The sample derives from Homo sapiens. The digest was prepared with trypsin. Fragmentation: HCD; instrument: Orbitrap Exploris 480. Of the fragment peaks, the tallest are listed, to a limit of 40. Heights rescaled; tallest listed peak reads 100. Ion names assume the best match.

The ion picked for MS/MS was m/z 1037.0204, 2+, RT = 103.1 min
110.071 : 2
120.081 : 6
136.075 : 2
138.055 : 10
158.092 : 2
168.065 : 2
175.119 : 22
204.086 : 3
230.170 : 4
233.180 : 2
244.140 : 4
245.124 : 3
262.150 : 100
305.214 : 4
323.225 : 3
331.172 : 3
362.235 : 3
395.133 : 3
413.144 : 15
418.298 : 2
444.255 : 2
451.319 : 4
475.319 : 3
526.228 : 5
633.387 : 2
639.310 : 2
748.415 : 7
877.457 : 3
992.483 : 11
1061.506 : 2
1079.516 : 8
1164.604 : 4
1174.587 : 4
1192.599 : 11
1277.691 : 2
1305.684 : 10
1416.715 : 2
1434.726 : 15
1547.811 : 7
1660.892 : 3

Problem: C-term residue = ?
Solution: Arginine, R.

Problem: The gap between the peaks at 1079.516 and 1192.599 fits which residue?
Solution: The distance between the peaks is 113.083, which fits the residue mass of leucine or isoleucine (L/I), 113.084.

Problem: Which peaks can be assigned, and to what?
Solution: 175.12 [y1+], 262.15 [y2+], 413.14 [y3+], 526.23 [y4+], 639.31 [y5+], 362.24 [b1+], 475.32 [b2+], 633.39 [b4+], 748.42 [b5+], 877.46 [b6+], 992.48 [b7+], 1079.52 [b8+], 1192.60 [b9+], 1305.68 [b10+], 1434.73 [b11+], 1547.81 [b12+], 1660.89 [b13+], 158.09 [y1-NH3+], 244.14 [y2-H2O+], 245.12 [y2-NH3+], 395.13 [y3-H2O+], 1061.51 [b8-H2O+], 1174.59 [b9-H2O+], 1416.72 [b11-H2O+], 1164.60 [a9+], 1277.69 [a10+], 305.21 [whole tag]

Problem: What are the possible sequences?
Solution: (+304.21)-GLGTDEDSLIEIIC(+47.98)SR, 90%